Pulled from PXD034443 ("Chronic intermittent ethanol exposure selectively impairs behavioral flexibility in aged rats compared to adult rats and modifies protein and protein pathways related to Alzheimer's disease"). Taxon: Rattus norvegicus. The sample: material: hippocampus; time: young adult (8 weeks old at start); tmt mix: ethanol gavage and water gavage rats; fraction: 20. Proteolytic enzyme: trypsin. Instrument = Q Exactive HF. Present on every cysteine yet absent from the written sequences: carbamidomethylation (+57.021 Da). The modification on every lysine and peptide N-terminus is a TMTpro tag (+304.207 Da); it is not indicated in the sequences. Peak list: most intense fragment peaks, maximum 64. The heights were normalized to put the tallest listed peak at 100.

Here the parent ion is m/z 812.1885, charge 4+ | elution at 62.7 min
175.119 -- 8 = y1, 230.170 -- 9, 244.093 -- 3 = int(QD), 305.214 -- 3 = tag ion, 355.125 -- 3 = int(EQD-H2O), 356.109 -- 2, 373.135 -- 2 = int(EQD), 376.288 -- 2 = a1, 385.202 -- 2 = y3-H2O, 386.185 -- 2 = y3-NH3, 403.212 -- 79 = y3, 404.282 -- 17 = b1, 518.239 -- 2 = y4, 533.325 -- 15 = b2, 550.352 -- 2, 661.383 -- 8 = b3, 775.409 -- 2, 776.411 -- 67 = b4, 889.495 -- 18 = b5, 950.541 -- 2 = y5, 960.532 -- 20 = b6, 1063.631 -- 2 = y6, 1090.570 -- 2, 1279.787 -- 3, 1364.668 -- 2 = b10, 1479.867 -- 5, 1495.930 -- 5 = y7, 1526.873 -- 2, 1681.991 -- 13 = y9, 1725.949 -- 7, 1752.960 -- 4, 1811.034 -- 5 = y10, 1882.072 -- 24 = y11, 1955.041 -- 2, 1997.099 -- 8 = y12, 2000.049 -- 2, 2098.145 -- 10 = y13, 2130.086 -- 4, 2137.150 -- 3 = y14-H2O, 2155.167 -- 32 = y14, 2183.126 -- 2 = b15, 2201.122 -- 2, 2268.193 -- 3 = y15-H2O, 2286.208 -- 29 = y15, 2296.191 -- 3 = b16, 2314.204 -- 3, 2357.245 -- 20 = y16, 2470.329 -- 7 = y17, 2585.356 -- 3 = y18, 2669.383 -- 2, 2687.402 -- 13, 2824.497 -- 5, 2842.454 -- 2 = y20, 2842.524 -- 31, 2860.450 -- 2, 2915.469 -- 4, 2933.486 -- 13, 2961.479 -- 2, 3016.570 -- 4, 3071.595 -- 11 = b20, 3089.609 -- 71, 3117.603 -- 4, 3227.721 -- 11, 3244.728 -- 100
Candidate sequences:
* VEQDLAMGTDAEGEKIKDPMR (0.99)
Modifications: only the fixed ones
Molecular formula: C120[13C]21H236N30[15N]6O45S2
Backbone bonds with an ion: 18 of 20
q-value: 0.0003
Protein: Syntaxin-binding protein 1 (Stxbp1, P61765)
Location: 368-388
Taxon: Rattus norvegicus
Neutral mass: 3244.725 Da
Residues the ladder does not order: G13-E14, P19-M20